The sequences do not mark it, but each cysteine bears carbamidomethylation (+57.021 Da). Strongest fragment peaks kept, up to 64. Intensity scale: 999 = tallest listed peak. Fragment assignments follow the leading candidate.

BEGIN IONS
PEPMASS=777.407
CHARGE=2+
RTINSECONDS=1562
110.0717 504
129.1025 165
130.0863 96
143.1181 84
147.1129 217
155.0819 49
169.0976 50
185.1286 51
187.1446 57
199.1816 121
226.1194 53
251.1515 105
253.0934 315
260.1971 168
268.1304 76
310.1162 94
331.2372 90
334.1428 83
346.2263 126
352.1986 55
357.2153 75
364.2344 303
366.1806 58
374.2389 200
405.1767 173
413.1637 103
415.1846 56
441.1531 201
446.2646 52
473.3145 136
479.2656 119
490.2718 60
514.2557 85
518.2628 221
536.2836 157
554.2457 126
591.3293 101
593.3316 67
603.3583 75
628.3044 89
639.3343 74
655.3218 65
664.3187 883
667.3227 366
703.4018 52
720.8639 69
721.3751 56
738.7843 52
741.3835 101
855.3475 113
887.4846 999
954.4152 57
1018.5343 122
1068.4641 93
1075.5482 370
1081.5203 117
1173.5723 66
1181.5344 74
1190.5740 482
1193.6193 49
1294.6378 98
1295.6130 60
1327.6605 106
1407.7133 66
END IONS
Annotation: 147.11 (y1 +K); 260.20 (y2 +L); 374.24 (y3 +N); 473.31 (y4 +V); 703.40 (y6 +TE); 887.48 (y8 +PS); 1018.53 (y9 +M); 1075.55 (y10 +G); 1190.57 (y11 +D); 664.32 (y12(2+) +H); 720.86 (y13(2+) +L); 364.23 (b3 +LLH); 479.27 (b4 +D); 536.28 (b5 +G); 667.32 (b6 +M); 1407.71 (b13); 129.10 (y1-H2O); 130.09 (y1-NH3); 357.22 (y3-NH3); 655.32 (y12-H2O(2+)); 346.23 (b3-H2O); 199.18 (a2); 251.15 (internal LH); 253.09 (internal HD); 310.12 (internal HDG); 366.18 (internal LHD); 415.18 (internal PSTE); 441.15 (internal HDGM); 110.07 (imm(H))
Assignment: LLHDGMPSTEVNLK
Probability: 0.99
Other possibilities: -
Monoisotopic mass: 1552.7919 Da
Explained intensity: 70%
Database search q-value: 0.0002
Protein: Rubrerythrin (ANACAC_02855, B0MH93)
Species: Anaerostipes caccae

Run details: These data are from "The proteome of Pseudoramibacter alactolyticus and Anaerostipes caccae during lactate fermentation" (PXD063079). Species listed for the study: Anaerostipes caccae and Pseudoramibacter alactolyticus. Sample conditions: material: cells; time: mid-exponential phase. Enzyme: trypsin. Spectra were acquired by HCD fragmentation; the instrument was Q Exactive.